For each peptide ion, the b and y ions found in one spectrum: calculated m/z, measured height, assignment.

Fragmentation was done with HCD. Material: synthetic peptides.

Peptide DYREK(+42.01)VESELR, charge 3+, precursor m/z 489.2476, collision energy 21
mz[175.119]=6 <y1>
mz[252.642]=4 <y4 2+>
mz[279.098]=4 <b2>
mz[288.203]=12 <y2>
mz[317.164]=6 <y5 2+>
mz[366.698]=7 <y6 2+>
mz[367.677]=68 <b5 2+>
mz[417.211]=29 <b6 2+>
mz[435.199]=3 <b3>
mz[451.751]=2 <y7 2+>
mz[481.733]=21 <b7 2+>
mz[504.278]=67 <y4>
mz[525.249]=3 <b8 2+>
mz[564.241]=5 <b4>
mz[594.323]=28 <y9 2+>
mz[633.320]=100 <y5>
mz[675.854]=2 <y10 2+>
mz[732.389]=25 <y6>
mz[734.347]=53 <b5>
mz[833.415]=25 <b6>
mz[962.458]=3 <b7>

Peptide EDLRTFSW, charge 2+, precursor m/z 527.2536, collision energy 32
mz[205.097]=100 <y1>
mz[245.077]=4 <b2>
mz[292.129]=60 <y2>
mz[615.310]=9 <b5>
mz[696.346]=13 <y5>
mz[762.378]=24 <b6>
mz[809.430]=25 <y6>
mz[849.410]=43 <b7>
mz[924.457]=15 <y7>

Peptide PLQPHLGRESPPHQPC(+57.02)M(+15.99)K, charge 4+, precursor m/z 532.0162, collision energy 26
mz[147.113]=3 <y1>
mz[211.144]=20 <b2>
mz[276.119]=1 <y4 2+>
mz[339.203]=25 <b3>
mz[340.149]=1 <y5 2+>
mz[404.888]=3 <b11 3+>
mz[482.925]=12 <b13 3+>
mz[505.731]=2 <y8 2+>
mz[518.250]=3 <y13 3+>
mz[525.611]=39 <b14 3+>
mz[551.232]=31 <y4>
mz[558.301]=3 <b10 2+>
mz[563.936]=12 <y14 3+>
mz[596.287]=100 <y15 3+>
mz[606.828]=3 <b11 2+>
mz[611.306]=3 <b16 3+>
mz[638.974]=30 <y16 3+>
mz[655.354]=7 <b12 2+>
mz[660.317]=1 <b17 3+>
mz[676.668]=20 <y17 3+>
mz[679.290]=5 <y5>
mz[720.330]=3 <y12 2+>
mz[723.884]=17 <b13 2+>
mz[776.872]=3 <y13 2+>
mz[816.349]=3 <y6>
mz[845.401]=4 <y14 2+>
mz[893.927]=7 <y15 2+>

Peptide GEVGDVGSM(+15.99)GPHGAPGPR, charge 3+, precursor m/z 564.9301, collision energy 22
mz[187.071]=18 <b2>
mz[286.140]=11 <b3>
mz[343.161]=3 <b4>
mz[423.222]=2 <y9 2+>
mz[426.246]=2 <y4>
mz[458.188]=4 <b5>
mz[496.740]=2 <y10 2+>
mz[540.256]=7 <y11 2+>
mz[554.305]=1 <y6>
mz[557.257]=8 <b6>
mz[568.767]=67 <y12 2+>
mz[618.301]=26 <y13 2+>
mz[675.815]=22 <y14 2+>
mz[704.325]=100 <y15 2+>
mz[753.860]=30 <y16 2+>

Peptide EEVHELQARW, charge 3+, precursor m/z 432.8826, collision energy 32
mz[205.097]=6 <y1>
mz[259.092]=1 <b2>
mz[361.198]=15 <y2>
mz[432.235]=100 <y3>
mz[470.243]=34 <y7 2+>
mz[495.220]=4 <b4>
mz[519.778]=7 <y8 2+>
mz[560.294]=57 <y4>
mz[584.299]=2 <y9 2+>
mz[624.262]=3 <b5>
mz[673.378]=17 <y5>
mz[802.421]=28 <y6>
mz[939.480]=2 <y7>

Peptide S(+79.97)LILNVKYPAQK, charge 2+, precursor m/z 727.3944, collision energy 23
mz[147.113]=27 <y1>
mz[275.171]=14 <y2>
mz[281.090]=12 <b2>
mz[394.174]=100 <b3>
mz[443.261]=89 <y4>
mz[474.269]=9 <y8 2+>
mz[507.258]=18 <b4>
mz[530.811]=82 <y9 2+>
mz[587.353]=84 <y10 2+>
mz[606.325]=54 <y5>
mz[621.301]=11 <b5>
mz[643.895]=53 <y11 2+>
mz[720.369]=45 <b6>
mz[734.420]=75 <y6>
mz[833.488]=37 <y7>
mz[947.531]=74 <y8>
mz[1011.527]=39 <b8>
mz[1060.615]=74 <y9>
mz[1179.617]=15 <b10>
mz[1307.676]=16 <b11>

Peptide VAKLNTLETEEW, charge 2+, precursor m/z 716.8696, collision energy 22
mz[171.113]=9 <b2>
mz[205.097]=100 <y1>
mz[299.208]=7 <b3>
mz[334.140]=38 <y2>
mz[412.292]=11 <b4>
mz[435.258]=2 <b8 2+>
mz[463.182]=8 <y3>
mz[485.782]=4 <b9 2+>
mz[526.335]=18 <b5>
mz[550.303]=15 <b10 2+>
mz[564.230]=25 <y4>
mz[614.825]=40 <b11 2+>
mz[627.382]=14 <b6>
mz[631.817]=2 <y10 2+>
mz[667.335]=2 <y11 2+>
mz[693.273]=21 <y5>
mz[740.466]=37 <b7>
mz[806.357]=8 <y6>
mz[869.509]=40 <b8>
mz[907.404]=6 <y7>
mz[970.557]=16 <b9>
mz[1021.447]=3 <y8>
mz[1099.599]=41 <b10>
mz[1134.531]=5 <y9>
mz[1228.642]=71 <b11>
mz[1262.626]=8 <y10>
mz[1333.663]=2 <y11>